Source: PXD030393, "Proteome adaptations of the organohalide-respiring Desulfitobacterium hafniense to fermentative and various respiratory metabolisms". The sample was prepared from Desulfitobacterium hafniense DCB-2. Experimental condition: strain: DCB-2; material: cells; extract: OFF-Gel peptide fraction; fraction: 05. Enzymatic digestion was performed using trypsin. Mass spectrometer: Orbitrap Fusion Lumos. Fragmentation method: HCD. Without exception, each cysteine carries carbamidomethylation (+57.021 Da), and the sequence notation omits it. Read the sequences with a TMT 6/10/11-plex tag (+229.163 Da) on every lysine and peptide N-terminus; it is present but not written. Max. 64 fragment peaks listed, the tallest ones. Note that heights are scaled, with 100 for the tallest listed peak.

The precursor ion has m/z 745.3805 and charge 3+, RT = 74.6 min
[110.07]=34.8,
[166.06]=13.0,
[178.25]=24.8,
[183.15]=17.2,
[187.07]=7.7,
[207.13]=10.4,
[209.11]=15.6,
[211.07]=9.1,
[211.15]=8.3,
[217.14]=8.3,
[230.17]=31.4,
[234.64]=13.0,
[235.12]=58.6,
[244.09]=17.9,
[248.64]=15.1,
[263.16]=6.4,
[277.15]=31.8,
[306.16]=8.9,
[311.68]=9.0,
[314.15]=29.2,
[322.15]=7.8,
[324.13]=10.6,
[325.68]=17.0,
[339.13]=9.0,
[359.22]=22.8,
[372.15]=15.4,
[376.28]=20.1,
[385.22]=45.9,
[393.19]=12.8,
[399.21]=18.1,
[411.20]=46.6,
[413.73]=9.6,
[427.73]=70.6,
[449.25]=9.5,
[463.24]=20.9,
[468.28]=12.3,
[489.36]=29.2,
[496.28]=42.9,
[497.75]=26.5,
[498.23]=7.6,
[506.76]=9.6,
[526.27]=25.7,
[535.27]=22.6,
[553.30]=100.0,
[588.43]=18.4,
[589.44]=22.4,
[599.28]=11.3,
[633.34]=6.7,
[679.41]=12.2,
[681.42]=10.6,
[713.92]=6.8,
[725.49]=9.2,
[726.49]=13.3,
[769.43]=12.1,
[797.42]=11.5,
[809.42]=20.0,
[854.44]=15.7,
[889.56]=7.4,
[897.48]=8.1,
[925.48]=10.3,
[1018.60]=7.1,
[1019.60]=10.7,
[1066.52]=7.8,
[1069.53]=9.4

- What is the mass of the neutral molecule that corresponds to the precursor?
  From (m/z − 1.00728) × 3 we get 2233.120 Da.

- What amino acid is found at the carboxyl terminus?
  Serine, symbol S.

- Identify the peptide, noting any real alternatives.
  EHGPFGASGVGEAPLTSPHAS, probability 99%

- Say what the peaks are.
  110.07 is imm H; 183.15 is internal PL-CO; 187.07 is internal GE; 207.13 is internal PH-CO; 209.11 is internal HA; 211.15 is internal PL; 230.17 is cleaved tag; 235.12 is internal PH; 248.64 is b2++; 277.15 is b3++; 306.16 is internal PHA; 314.15 is y3; 322.15 is internal SPH; 325.68 is b4++; 359.22 is b1; 393.19 is y4-H2O; 399.21 is b5++; 411.20 is y4; 427.73 is b6++; 463.24 is b7++; 468.28 is a2; 496.28 is b2; 497.75 is b8-H2O++; 498.23 is y5; 506.76 is b8++; 526.27 is b9-H2O++; 535.27 is b9++; 553.30 is b3; 599.28 is y6; 633.34 is internal PLTSPH; 769.43 is a5; 797.42 is b5; 809.42 is y8; 854.44 is b6; 897.48 is a7; 925.48 is b7; 1066.52 is y11; 1069.53 is b9

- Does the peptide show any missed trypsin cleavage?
  The peptide contains none.

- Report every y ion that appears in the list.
  y3, y4, y5, y6, y8 and y11.

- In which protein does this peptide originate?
  Aldehyde oxidase and xanthine dehydrogenase molybdopterin binding (Dhaf_3146, B8G1B6), residues 859 to 879.